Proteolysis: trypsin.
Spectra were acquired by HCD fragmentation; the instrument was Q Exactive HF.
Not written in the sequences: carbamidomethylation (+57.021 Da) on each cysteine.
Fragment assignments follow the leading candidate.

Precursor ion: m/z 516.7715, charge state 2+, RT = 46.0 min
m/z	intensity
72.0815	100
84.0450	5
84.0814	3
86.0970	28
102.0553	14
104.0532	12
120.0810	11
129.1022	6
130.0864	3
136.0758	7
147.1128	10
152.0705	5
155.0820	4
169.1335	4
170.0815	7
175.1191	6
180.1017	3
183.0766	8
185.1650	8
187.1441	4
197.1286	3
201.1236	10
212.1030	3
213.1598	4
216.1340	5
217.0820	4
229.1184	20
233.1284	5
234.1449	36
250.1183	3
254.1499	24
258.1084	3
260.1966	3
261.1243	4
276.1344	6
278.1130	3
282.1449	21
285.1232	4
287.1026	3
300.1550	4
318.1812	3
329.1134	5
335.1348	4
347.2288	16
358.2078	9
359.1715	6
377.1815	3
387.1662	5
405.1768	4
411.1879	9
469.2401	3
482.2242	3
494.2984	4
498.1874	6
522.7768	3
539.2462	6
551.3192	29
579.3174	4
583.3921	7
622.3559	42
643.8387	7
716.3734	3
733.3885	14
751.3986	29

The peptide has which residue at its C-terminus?
Lysine, i.e. K.

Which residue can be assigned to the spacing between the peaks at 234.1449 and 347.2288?
The two peaks differ by 113.0839; this matches leucine or isoleucine (L/I), residue mass 113.0841.

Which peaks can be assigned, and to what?
y1 +K = 147.1128 | y2 +S = 234.1449 | y3 +I = 347.2288 | y4 +F = 494.2984 | y5 +G = 551.3192 | y6 +A = 622.3559 | y7 +E = 751.3986 | b2 +[Gln->pyro-Glu]-QA = 183.0766 | b3 +V = 282.1449 | b4 +E = 411.1879 | b5 +A = 482.2242 | b6 +G = 539.2462 | y1-H2O = 129.1022 | y1-NH3 = 130.0864 | y2-H2O = 216.1340 | y7-H2O = 733.3885 | a1 = 84.0450 | a2 = 155.0820 | a3 = 254.1499 | int(IS) = 201.1236 | int(VE) = 229.1184 | int(EAG) = 258.1084 | int(AGF) = 276.1344 | int(AVE) = 300.1550 | int(GFI) = 318.1812 | int(EAGF) = 405.1768 | imm(V) = 72.0815 | imm(K-NH3) = 84.0814 | imm(L/I) = 86.0970 | imm(E) = 102.0553 | imm(F) = 120.0810

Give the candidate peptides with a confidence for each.
[Gln->pyro-Glu]-QAVEAGFISK, near certain

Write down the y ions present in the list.
y1, y2, y3, y4, y5, y6 and y7.

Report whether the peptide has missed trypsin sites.
None were missed.

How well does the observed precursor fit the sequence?
Error -0.3 ppm vs. calculated m/z 516.7717.